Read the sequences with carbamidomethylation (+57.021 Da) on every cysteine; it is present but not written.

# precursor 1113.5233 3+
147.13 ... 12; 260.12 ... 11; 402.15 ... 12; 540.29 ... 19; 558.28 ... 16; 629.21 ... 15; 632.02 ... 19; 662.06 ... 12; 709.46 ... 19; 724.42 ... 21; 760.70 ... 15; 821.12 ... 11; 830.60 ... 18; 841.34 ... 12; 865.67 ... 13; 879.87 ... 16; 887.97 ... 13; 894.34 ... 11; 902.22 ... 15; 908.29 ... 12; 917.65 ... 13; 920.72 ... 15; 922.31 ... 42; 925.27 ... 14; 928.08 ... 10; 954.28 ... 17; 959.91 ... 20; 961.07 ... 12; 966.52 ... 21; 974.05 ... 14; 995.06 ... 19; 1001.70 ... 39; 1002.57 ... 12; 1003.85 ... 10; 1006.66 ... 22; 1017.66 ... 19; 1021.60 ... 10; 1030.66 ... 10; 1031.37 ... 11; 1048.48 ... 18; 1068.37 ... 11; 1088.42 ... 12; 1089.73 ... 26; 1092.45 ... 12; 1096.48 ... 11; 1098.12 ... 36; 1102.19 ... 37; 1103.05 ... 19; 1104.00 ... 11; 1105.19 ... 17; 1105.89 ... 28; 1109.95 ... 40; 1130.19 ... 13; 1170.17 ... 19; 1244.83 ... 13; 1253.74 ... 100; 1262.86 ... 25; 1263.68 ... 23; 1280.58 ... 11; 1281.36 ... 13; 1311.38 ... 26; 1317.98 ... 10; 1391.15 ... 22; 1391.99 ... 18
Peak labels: 147.13 y1+ +K, 1262.86 y12+, 632.02 y12++, 1048.48 y21++, 1105.19 y22++ +I, 1253.74 y25++ +PAE, 1311.38 y26++ +D, 1391.15 y27++ +C, 928.08 y27+++, 558.28 b7+, 1001.70 b11+, 540.29 b7-H2O+, 1244.83 y25-H2O++ or y12-H2O+, 1002.57 b11+ isotope, 1263.68 y12+ isotope
Call: AGGDGSLCDPAEITSSGLSGEDPHAHAALALFSK, 90%
PTMs: only the fixed ones | Formula: C141H220N40O52S | Precursor error: -1.2 ppm | Matched intensity: 31% | Bond coverage: 8 of 33 | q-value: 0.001 | Measured neutral mass: 3337.548 Da

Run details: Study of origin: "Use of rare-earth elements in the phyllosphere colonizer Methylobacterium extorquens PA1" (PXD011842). The sample analysed here came from Methylorubrum extorquens PA1. The protein sample was treated with trypsin for digestion. Acquisition: HCD on Orbitrap Fusion. The fragment scans are low resolution (about ±0.5 m/z).